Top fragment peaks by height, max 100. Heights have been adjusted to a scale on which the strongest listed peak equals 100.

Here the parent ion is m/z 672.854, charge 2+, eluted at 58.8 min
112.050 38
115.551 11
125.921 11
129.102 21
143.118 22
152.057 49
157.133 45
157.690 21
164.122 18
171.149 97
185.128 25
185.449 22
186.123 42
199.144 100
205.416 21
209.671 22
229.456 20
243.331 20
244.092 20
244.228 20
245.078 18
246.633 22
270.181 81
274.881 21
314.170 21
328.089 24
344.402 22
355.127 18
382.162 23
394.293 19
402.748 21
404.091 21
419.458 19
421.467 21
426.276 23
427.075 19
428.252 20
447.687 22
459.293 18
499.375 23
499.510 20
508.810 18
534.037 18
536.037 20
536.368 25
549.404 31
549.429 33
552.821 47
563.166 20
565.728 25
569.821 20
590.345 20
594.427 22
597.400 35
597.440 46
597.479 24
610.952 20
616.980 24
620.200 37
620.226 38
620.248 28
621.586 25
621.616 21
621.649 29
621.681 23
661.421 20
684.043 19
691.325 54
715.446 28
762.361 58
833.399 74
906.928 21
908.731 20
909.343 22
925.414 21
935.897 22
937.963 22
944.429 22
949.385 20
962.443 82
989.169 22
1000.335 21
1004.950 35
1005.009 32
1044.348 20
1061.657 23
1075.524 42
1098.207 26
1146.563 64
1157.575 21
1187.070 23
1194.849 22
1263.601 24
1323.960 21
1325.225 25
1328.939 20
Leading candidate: VVALEAASEEAAGK
How sure: high
Could also be: nothing close
Elemental formula: C57H97N15O22
Share of listed intensity explained: 28%
Bonds covered: 6 of 13
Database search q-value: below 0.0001
Protein match: Uncharacterized protein (CHLRE_07g336750v5, A0A2K3DKA0)
Taxon: Chlamydomonas reinhardtii
Precursor neutral mass: 1343.693 Da
Order not fixed by the main ion series: S8-K14
Interpreted peaks: 129.102 is y1-H2O; 171.149 is a2; 186.123 is y2-H2O; 199.144 is b2; 270.181 is b3; 314.170 is int ALE; 691.325 is y7; 762.361 is y8; 833.399 is y9; 944.429 is y10-H2O; 962.443 is y10; 1075.524 is y11; 1146.563 is y12

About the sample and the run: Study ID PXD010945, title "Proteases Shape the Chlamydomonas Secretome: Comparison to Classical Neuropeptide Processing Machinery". Species: Chlamydomonas reinhardtii. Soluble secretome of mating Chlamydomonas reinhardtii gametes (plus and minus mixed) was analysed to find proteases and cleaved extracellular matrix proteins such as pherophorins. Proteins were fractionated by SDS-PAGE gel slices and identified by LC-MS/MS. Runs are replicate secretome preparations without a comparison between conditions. enzyme=trypsin. These spectra were measured on Orbitrap Fusion.